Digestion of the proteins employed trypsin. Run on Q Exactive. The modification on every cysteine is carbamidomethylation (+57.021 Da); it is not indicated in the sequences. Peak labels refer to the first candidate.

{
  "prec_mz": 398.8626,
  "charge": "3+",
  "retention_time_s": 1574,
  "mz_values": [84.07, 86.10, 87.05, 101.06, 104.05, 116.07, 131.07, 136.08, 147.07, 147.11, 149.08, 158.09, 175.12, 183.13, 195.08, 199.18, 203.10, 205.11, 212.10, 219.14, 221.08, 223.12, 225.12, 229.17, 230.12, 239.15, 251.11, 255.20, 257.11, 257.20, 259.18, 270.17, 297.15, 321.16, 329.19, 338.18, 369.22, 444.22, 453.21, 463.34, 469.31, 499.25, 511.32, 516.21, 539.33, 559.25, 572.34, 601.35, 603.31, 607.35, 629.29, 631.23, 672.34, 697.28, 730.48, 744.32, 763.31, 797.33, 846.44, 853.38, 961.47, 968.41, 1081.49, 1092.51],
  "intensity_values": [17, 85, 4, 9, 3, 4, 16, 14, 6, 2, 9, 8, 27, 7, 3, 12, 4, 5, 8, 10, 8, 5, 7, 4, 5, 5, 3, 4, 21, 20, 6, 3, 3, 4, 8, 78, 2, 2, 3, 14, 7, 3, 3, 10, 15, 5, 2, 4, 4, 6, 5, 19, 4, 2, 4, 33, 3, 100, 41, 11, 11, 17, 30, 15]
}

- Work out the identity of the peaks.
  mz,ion
175.12,y1
338.18,y2
453.21,y3
697.28,y5
853.38,y6
968.41,y7
1081.49,y8
158.09,y1-NH3
321.16,y2-NH3
199.18,a2
516.21,int DRED
86.10,L/I immonium
136.08,Y immonium

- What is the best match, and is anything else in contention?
  IIDREDDYR [near certain, 99%]